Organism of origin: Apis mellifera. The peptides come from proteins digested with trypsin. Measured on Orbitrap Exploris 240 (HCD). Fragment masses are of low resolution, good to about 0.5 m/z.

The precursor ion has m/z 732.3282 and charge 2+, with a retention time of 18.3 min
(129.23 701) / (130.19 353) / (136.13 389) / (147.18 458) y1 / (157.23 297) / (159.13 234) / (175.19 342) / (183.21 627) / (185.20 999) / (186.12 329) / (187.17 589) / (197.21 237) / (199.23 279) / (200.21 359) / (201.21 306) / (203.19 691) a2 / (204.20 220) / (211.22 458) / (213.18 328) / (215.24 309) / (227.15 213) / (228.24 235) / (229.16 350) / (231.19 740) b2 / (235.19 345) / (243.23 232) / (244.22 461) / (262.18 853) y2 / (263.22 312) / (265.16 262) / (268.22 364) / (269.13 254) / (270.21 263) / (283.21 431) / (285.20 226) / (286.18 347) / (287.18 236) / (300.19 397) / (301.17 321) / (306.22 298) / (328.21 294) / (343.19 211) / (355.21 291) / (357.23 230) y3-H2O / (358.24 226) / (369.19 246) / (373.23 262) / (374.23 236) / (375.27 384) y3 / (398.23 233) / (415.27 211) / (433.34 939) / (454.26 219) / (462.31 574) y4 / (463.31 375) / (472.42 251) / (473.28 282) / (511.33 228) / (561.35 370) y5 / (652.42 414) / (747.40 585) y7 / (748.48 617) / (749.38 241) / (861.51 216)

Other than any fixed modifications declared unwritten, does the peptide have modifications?
No, none.

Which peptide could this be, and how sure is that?
DDSDGNIGEVSIDK
Conf.: 0.99